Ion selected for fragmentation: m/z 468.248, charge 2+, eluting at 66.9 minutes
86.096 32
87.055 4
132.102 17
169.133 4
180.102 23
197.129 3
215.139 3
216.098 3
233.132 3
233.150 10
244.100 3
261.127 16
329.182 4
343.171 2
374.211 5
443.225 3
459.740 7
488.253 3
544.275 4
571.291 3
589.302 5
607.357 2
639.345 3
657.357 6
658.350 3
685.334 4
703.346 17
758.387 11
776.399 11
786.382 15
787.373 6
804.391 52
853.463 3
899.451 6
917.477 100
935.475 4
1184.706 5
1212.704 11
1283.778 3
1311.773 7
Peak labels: 132.102 y1, 233.150 y2, 261.127 b2, 374.211 b3, 488.253 b5, 589.302 b6, 703.346 b7, 804.391 b8, 215.139 y2-H2O, 329.182 y3-H2O, 544.275 y6-H2O, 657.357 y7-H2O, 197.129 b2-CH4SO, 571.291 b6-H2O, 639.345 b7-CH4SO, 685.334 b7-H2O, 786.382 b8-H2O, 787.373 b8-NH3, 233.132 a2, 776.399 a8, 216.098 TN internal, 86.096 imm(L/I), 87.055 imm(N)
Possible sequences:
1. LM[Oxidation]LGGTNTL (0.99)
Intensity explained: 54%; Cleavages seen: 6 of 8; Source protein: Inositol-3-phosphate synthase 1 (ISYNA1, Q9NPH2); Position in protein: 403-411; Taxon: Homo sapiens

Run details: The sample is from Homo sapiens. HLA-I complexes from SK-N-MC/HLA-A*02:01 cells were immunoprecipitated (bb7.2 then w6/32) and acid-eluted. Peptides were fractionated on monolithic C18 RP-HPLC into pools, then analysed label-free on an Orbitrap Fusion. Sample details: run type: fraction series; strain: SK-N-MC expressing HLA-A*02:01; material: cells; health: Ewing sarcoma; treatment: untreated; extract: HLA class I peptides (bb7.2 immunoprecipitation); fraction: 2. Proteolytic digestion was not part of the sample preparation. For these measurements the instrument was Orbitrap Fusion.